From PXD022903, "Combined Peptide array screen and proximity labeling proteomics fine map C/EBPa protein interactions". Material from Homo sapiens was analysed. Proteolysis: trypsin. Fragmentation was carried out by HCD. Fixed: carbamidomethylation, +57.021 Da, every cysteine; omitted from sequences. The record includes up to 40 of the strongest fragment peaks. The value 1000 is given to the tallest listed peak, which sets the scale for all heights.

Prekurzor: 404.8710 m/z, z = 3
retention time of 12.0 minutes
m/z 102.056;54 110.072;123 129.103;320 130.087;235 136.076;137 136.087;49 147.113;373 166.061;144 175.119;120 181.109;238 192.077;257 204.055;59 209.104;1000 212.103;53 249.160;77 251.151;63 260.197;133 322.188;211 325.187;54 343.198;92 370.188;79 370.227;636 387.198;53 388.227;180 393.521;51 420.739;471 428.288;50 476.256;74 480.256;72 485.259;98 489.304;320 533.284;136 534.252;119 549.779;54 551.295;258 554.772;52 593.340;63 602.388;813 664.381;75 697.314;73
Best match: NEEPVRSPER
Probability: 90%
Mods: none
Chemical formula: C49H81N17O19
Calculated monoisotopic mass: 1211.5895 Da
Share of listed intensity explained: 12%
Bond coverage: 4 of 9
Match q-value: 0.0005
Protein: SWI/SNF complex subunit SMARCC1 (SMARCC1, Q92922)
Organism: Homo sapiens
Fragment assignments: 102.056 (Imm-E); 175.119 (y1); 420.739 (y7++); 476.256 (y8-H2O++); 485.259 (y8++); 549.779 (y9++)
Further peaks fit a co-eluting peptide: AHLGTALK (2+), giving 147.113 (y1); 209.104 (b2); 260.197 (y2); 322.188 (b3); 480.256 (b5); 489.304 (y5); 551.295 (b6); 602.388 (y6); 664.381 (b7)